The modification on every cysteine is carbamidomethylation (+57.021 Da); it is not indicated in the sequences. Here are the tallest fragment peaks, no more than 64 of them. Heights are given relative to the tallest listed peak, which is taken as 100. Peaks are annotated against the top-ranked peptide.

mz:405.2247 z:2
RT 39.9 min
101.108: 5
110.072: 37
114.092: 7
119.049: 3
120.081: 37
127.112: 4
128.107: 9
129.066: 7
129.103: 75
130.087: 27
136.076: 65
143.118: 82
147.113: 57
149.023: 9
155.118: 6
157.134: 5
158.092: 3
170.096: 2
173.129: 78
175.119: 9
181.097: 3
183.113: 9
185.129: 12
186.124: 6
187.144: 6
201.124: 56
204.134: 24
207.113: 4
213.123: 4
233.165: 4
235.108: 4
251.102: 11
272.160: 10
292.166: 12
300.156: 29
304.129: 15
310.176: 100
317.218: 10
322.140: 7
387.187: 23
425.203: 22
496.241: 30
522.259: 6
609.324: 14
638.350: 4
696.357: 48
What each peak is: 147.113 -> y1; 310.176 -> y2; 425.203 -> y3; 609.324 -> y5; 696.357 -> y6; 201.124 -> b2; 272.160 -> b3; 129.103 -> y1-18; 130.087 -> y1-17; 292.166 -> y2-18; 183.113 -> b2-18; 173.129 -> a2; 157.134 -> internal AL-28; 185.129 -> internal AL; 300.156 -> internal ALD; 387.187 -> internal SALD; 101.108 -> imm K; 136.076 -> imm Y
Peptide call: LSALDYK
Probability correct: 0.99
Calculated monoisotopic mass: 808.4331 Da
Matched intensity: 65%
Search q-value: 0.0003
Protein match: WD repeat containing planar cell polarity effector (WDPCP, A0A9L0T876)
Position in protein: 172-178
Organism: Equus caballus
Residues the ladder does not order: none

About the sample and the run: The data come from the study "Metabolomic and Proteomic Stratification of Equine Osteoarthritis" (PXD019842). The origin of the sample is Equus caballus. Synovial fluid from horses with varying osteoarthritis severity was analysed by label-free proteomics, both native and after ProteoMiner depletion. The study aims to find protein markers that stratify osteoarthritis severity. Sample details: material: synovial fluid; extract: ProteoMiner depleted. Protease for the digest: trypsin. Instrument used: Q Exactive.